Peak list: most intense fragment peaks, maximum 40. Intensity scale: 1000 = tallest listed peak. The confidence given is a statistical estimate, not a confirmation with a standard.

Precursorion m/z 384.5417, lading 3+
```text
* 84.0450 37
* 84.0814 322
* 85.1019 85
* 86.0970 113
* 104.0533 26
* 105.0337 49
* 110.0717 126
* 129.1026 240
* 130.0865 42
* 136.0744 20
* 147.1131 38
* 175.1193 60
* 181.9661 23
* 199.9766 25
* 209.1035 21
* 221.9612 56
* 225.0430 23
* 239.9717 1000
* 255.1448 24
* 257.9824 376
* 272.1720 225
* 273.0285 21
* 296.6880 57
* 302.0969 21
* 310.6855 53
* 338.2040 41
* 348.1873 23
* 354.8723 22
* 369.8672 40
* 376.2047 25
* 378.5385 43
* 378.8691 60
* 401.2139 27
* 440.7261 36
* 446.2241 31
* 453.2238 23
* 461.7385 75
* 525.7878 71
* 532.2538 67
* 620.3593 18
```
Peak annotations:
84.0450,Imm-E-H2O
84.0814,Imm-K-NH3
104.0533,Imm-M
110.0717,Imm-H
175.1193,y1+
255.1448,y2-NH3+
272.1720,y2+
310.6855,b5++
376.2047,b6++
378.5385,parent-H2O+++
378.8691,parent-NH3+++
401.2139,y3+
440.7261,b7++
453.2238,y7-NH3++
461.7385,y7++
525.7878,y8++
532.2538,y4+
620.3593,b5+
Candidate: TKRPHMEPR
Certainty: high, 99%
Competing matches: none in contention
Chemical formula: C48H82N18O13S
Calculated monoisotopic mass: 1150.6029 Da
Error: +0.3 ppm
Intensity explained: 36%
Bonds covered: 6 of 8
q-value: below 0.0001

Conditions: Species in the dataset: Homo sapiens and Mus musculus. Proteins were digested with trypsin. The instrument was Q Exactive.